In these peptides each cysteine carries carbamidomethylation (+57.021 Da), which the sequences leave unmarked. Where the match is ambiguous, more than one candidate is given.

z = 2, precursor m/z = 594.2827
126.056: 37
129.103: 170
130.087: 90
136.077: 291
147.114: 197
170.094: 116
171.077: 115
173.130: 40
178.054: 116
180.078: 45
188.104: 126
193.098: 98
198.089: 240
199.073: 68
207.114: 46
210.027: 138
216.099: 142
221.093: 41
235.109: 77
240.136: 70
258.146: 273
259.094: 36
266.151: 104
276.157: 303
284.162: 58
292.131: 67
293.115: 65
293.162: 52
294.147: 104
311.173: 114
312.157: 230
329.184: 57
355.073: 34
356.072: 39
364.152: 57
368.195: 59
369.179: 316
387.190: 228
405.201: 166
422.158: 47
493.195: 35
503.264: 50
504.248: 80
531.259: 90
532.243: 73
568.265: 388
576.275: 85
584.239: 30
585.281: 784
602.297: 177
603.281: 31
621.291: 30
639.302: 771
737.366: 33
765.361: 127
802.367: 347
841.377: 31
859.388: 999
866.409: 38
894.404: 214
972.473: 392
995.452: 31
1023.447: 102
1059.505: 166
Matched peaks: 147.114 = y(1) +K | 276.157 = y(2) +E | 405.201 = y(3) +E | 568.265 = y(4) +Y | 639.302 = y(5) +A | 802.367 = y(6) +Y | 859.388 = y(7) +G | 972.473 = y(8) +L | 1059.505 = y(9) +S | 216.099 = b(2) +QS | 329.184 = b(3) +L | 129.103 = y(1)-H2O | 130.087 = y(1)-NH3 | 258.146 = y(2)-H2O | 387.190 = y(3)-H2O | 621.291 = y(5)-H2O | 841.377 = y(7)-H2O | 198.089 = b(2)-H2O | 199.073 = b(2)-NH3 | 311.173 = b(3)-H2O | 312.157 = b(3)-NH3 | 368.195 = b(4)-H2O | 369.179 = b(4)-NH3 | 531.259 = b(5)-H2O | 532.243 = b(5)-NH3 | 602.297 = b(6)-H2O | 603.281 = b(6)-NH3 | 765.361 = b(7)-H2O | 894.404 = b(8)-H2O | 1023.447 = b(9)-H2O | 188.104 = a(2) | 585.281 = p-H2O^2 | 193.098 = int(GY-CO) | 207.114 = int(YA-CO) | 221.093 = int(GY) | 235.109 = int(YA) | 259.094 = int(EE) | 292.131 = int(GYA) | 293.115 = int(YE) | 364.152 = int(AYE) | 422.158 = int(YEE) | 493.195 = int(AYEE) | 136.077 = Imm-Y
ID: QSLGYAYEEK - 0.99
Modified residues: none; Precursor mass error: +0.2 ppm; Share of listed intensity explained: 86%; Backbone bonds with an ion: 9 of 9; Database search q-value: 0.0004; Neutral mass: 1186.551 Da

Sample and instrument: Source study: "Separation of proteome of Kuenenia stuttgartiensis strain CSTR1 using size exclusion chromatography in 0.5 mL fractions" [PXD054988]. In terms of species, the sample is from Candidatus Kuenenia stuttgartensis. Experimental condition: run type: fraction series; strain: CSTR1; material: cell extract; extract: size exclusion fraction F4 (0.5 mL); fraction: F4. Proteolytic enzyme: trypsin. The fragmentation method was HCD, and the measurements were made on Orbitrap Fusion.